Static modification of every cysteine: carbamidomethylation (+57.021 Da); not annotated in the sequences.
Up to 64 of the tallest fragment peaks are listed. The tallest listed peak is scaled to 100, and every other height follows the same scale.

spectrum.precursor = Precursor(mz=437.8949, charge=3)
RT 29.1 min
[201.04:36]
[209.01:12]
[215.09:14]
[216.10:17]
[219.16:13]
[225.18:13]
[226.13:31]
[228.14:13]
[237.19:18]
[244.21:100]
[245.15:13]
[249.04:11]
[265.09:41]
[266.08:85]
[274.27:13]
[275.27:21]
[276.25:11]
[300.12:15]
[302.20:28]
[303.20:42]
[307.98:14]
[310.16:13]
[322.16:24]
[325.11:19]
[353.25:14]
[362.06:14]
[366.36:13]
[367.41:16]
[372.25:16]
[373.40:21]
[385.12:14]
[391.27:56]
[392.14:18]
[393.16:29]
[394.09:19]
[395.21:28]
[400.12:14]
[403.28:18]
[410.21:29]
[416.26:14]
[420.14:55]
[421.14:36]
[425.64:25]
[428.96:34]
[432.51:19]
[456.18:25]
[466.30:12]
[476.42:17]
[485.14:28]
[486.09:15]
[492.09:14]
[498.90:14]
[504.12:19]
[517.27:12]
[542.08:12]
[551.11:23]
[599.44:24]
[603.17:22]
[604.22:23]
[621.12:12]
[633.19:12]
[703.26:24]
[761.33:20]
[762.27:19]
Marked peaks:
244.21 → y2+ +PK
391.27 → y3+ +F
761.33 → y6+ +EQI
599.44 → y10++
216.10 → a2+
226.13 → y2-H2O+ or b2-H2O+
392.14 → y3+ 13C
Suggested sequence: NEVHAEQIFPK
Posterior probability: 0.99
Other possibilities: -
Modified residues: none
Elemental formula: C59H90N16O18
Calculated monoisotopic mass: 1310.6619 Da
Precursor error: +0.7 ppm
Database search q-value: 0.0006
Protein: Probable polysaccharide biosynthesis protein EpsC (epsC, P71052)
Taxon: Bacillus subtilis
Precursor neutral mass: 1310.663 Da

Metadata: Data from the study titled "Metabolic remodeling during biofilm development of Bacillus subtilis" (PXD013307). Organism: Bacillus subtilis subsp. subtilis NCIB 3610 = ATCC 6051 = DSM 10. Cell pellets lysed in 6 M guanidine HCl with heating, methanol precipitation, reduction/alkylation (TCEP/CAA) in urea, overnight trypsin digestion, Strata-X desalting; peptides analysed by nanoLC-MS/MS on Orbitrap instruments. Conditions of this sample: strain: NCIB 3610; material: pellicle biofilm cells; time: 28 h. The enzyme used for digestion was trypsin. Fragmentation technique: HCD. Fragment m/z values are accurate only to about 0.5.